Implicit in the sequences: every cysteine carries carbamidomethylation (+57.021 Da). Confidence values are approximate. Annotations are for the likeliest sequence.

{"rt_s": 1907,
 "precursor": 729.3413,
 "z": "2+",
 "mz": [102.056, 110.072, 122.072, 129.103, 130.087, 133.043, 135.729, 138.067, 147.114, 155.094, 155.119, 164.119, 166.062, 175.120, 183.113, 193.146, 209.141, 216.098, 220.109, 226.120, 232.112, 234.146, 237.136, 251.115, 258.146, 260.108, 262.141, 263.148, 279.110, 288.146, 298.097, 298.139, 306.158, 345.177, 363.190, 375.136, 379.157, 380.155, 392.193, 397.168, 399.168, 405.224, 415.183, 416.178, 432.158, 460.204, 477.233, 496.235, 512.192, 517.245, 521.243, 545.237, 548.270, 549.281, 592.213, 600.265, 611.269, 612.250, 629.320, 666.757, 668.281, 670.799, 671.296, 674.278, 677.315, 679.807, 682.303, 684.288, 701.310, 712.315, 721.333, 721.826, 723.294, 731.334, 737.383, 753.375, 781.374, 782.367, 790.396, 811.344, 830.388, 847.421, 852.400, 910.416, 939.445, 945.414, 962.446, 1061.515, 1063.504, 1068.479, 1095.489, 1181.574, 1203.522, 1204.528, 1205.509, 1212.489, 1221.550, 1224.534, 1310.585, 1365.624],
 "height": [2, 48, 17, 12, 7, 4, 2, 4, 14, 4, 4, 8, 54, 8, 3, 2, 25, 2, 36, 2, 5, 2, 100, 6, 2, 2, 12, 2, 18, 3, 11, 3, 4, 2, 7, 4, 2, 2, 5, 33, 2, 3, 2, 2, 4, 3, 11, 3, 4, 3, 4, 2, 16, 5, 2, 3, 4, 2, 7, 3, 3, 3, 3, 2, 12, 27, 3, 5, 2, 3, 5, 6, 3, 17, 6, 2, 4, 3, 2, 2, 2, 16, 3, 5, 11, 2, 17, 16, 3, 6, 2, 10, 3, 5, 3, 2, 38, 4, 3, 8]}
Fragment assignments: b2 = 237.14, immonium H = 110.07, y11 = 1221.55, b3 = 397.17, y12 2+ = 679.81, a2 = 209.14, y9 = 962.45, y8 = 847.42, y10 = 1061.52, y5 = 548.27, y1 = 147.11, y6 = 677.32, y1-H2O = 129.10, y2 = 262.14, y4 = 477.23, int HC = 298.10, y1-NH3 = 130.09, y3 = 363.19, int CV-CO = 232.11, y11-NH3 = 1204.53, b8 = 910.42, int HCVD = 512.19, int CVD = 375.14, b7 = 781.37, int CVDG = 432.16, b5 = 611.27, immonium C(cam) = 133.04, b4 = 496.24, b6 = 668.28, y12-NH3 2+ = 671.30, y4-NH3 = 460.20, y12-H2O 2+ = 670.80, int EANT = 416.18, y9-NH3 = 945.41, y7 = 790.40, int NT = 216.10, immonium E = 102.06, y8-NH3 = 830.39, y3-H2O = 345.18, int DGIE = 415.18, b3-H2O = 379.16, a7 = 753.38, int CV = 260.11, b10 = 1095.49
Putative peptide: VHCVDGIEANTDK, probability 0.99
Modifications: only the fixed ones
Formula: C59H96N18O23S
Theoretical neutral mass: 1456.6616 Da
Mass error: +4.4 ppm
Intensity explained: 60%
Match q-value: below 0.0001
Protein: fumarate hydratase (FUM12, A0A1D8PKV4)
Protein positions: 410-422
Neutral mass: 1456.668 Da
Residues whose order the peaks leave open: none

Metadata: The sample comes from Candida albicans. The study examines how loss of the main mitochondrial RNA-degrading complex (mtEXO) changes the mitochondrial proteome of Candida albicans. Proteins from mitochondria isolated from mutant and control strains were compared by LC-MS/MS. Sample details: material: isolated mitochondria; extract: FASP trypsin digest. The digestion used trypsin. Acquisition details: instrument LTQ Orbitrap Elite, fragmentation HCD.